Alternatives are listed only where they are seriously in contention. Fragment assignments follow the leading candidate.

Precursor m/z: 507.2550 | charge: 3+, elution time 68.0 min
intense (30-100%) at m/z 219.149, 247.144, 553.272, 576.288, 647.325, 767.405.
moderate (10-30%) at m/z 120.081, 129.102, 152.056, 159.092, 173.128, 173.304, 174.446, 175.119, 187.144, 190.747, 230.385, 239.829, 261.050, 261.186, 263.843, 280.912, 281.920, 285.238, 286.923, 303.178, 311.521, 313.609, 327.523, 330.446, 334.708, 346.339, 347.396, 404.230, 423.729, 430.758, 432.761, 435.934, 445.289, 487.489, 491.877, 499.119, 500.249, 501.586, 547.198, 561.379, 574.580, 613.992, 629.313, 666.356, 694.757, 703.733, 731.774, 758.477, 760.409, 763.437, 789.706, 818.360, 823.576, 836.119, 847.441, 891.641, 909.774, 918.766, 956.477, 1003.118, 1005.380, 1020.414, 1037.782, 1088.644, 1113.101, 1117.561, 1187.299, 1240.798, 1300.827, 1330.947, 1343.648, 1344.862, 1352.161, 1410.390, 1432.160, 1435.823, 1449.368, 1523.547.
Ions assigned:
- 159.092: imm. W
- 175.119: y1
- 303.178: y2
- 576.288: y4
- 629.313: y5-H2O
- 647.325: y5
- 760.409: y6
- 847.441: y7
Sequences that fit: {"LQSGDATSLASWQR": "90%"}
Modifications: none
Formula: C64H102N20O23
Precursor error: +0.3 ppm
Stretches of unproven order: L1-T7, S11-W12

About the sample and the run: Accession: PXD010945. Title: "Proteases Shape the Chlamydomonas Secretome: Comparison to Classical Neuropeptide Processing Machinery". Species: Chlamydomonas reinhardtii. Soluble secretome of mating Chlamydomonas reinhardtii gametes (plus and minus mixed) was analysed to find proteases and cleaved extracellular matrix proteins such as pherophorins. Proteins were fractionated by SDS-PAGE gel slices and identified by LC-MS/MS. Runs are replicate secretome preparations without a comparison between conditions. The sample: material: soluble secretome of mating gametes; extract: SDS-PAGE gel slice, tryptic digest. The protease used was trypsin. The spectra were recorded on Orbitrap Fusion.